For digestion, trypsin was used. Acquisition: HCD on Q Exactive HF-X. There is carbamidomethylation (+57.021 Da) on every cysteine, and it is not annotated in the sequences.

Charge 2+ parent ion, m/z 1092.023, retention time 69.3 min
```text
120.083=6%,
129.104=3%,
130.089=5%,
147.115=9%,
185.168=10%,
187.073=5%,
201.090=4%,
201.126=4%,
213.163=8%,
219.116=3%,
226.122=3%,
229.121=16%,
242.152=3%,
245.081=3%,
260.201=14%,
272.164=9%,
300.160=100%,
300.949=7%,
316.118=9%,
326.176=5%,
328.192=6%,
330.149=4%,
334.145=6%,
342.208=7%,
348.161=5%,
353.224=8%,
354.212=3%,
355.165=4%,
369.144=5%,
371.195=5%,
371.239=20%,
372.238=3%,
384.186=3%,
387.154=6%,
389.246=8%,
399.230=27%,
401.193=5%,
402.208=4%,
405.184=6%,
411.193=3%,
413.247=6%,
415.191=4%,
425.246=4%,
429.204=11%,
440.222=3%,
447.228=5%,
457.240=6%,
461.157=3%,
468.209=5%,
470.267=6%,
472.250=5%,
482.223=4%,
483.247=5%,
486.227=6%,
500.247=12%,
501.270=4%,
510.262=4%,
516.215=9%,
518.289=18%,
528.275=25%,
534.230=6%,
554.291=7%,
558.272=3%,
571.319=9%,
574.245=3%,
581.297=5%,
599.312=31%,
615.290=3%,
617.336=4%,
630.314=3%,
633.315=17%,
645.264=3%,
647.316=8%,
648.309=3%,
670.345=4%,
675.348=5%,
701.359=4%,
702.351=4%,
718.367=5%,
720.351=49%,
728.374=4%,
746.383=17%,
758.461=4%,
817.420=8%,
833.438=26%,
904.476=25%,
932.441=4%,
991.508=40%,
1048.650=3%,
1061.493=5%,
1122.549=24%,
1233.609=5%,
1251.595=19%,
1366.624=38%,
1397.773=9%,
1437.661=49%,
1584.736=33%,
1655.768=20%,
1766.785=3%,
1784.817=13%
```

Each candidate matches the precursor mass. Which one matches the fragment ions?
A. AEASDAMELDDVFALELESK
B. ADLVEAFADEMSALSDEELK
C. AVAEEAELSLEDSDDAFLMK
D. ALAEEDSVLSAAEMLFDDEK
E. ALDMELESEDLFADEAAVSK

Which one? B, ADLVEAFADEMSALSDEELK. Matching b and y ions: 3 for A, 25 for B, 3 for C, 1 for D and 2 for E.

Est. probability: 99%
Explained peaks: 147.115 y1, 260.201 y2, 389.246 y3, 518.289 y4, 633.315 y5, 720.351 y6, 833.438 y7, 904.476 y8, 991.508 y9, 1122.549 y10, 1251.595 y11, 1366.624 y12, 1437.661 y13, 1584.736 y14, 1655.768 y15, 1784.817 y16, 187.073 b2, 300.160 b3, 399.230 b4, 528.275 b5, 599.312 b6, 746.383 b7, 817.420 b8, 932.441 b9, 1061.493 b10, 129.104 y1-H2O, 130.089 y1-NH3, 510.262 b5-H2O, 581.297 b6-H2O, 728.374 b7-H2O, 272.164 a3, 571.319 a6, 185.168 int. LV-CO, 201.090 int. EA, 201.126 int. LS, 213.163 int. LV, 219.116 int. AF, 229.121 int. DL, 245.081 int. DE, 316.118 int. ADE, 328.192 int. DLV, 330.149 int. EAF-H2O, 334.145 int. FAD, 342.208 int. LVE, 348.161 int. EAF, 405.184 int. AFAD, 413.247 int. LVEA, 447.228 int. VEAF, 461.157 int. SDEE, 120.083 F immonium